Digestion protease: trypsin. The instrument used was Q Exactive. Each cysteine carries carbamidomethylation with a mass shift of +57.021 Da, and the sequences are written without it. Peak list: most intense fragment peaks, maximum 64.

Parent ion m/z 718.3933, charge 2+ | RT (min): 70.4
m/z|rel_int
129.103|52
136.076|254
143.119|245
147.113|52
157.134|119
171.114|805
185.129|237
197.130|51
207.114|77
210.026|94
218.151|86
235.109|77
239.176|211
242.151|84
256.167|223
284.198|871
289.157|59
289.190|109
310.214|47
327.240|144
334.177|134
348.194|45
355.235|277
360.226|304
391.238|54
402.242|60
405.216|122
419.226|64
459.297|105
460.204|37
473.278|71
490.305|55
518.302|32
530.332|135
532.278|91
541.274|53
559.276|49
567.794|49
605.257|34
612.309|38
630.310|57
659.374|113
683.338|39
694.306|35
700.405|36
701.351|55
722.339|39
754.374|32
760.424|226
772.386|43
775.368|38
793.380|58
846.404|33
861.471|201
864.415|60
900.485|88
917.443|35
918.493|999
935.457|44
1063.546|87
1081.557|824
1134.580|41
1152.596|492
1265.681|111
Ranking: {"VALAYGTTEAVAAAK": "99%"}
Modifications: none
Chemical formula: C64H106N16O21
Precursor error: +0.1 ppm
Intensity explained: 83%
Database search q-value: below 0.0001
Measured neutral mass: 1434.772 Da
Peaks accounted for:
129.103,y1-H2O
136.076,immonium Y
143.119,a2
147.113,y1
157.134,internal-AL-CO
171.114,b2
185.129,internal-AL
207.114,internal-AY-CO
218.151,y2
235.109,internal-AY
242.151,internal-AVA
256.167,internal-ALA
284.198,b3
289.190,y3
327.240,a4
348.194,internal-LAY
355.235,b4
360.226,y4
405.216,internal-LAYG
459.297,y5
490.305,a5
518.302,b5
530.332,y6
532.278,y11-H2O^2
567.794,y12-H2O^2
659.374,y7
760.424,y8
861.471,y9
900.485,y10-H2O
918.493,y10
1063.546,y11-H2O
1081.557,y11
1134.580,y12-H2O
1152.596,y12
1265.681,y13